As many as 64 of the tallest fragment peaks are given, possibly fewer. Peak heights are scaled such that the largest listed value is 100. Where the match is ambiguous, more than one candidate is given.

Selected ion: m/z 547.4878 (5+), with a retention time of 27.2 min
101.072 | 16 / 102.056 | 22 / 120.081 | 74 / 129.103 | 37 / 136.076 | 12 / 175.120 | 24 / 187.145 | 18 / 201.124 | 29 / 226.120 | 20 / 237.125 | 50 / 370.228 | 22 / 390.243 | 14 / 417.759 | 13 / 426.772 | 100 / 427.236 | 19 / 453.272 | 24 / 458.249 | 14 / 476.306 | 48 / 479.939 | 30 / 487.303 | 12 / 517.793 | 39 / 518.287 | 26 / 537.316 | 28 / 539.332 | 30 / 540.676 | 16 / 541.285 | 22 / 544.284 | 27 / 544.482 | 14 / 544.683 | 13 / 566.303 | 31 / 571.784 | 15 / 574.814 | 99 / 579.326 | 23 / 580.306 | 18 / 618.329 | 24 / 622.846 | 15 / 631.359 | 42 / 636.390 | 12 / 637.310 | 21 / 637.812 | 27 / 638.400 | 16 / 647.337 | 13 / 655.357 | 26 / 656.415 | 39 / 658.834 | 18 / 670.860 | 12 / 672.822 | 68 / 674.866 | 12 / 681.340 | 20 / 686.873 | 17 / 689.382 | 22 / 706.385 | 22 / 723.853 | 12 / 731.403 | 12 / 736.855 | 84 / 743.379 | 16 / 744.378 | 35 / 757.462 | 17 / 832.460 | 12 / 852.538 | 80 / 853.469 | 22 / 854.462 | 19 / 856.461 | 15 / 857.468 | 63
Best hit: PIRPDERDYMAQINEAKEFVRR, 0.90
Formula: C118H189N37O36S | Error: +7.7 ppm | Matched intensity: 37% | Cleavages seen: 9 of 21 | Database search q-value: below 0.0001 | Protein's organism: Acididesulfobacillus acetoxydans
Annotation:
574.814,y9++
736.855,b12++
120.081,imm. F
672.822,b11++
631.359,y10++
517.793,y8++
566.303,y9-NH3++
637.812,b10++ isotope
453.272,y7++
175.120,y1
579.326,b5
689.382,y5-NH3
102.056,imm. E
637.310,b10++
686.873,y11-NH3++
101.072,imm. Q
571.784,b9++
622.846,y10-NH3++
136.076,imm. Y

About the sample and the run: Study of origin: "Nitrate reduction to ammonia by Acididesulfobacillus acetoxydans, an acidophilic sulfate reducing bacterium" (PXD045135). The sample originates from Acididesulfobacillus acetoxydans. Peptides were generated by digestion with trypsin. MS instrument: Orbitrap Exploris 480 | fragmentation: HCD.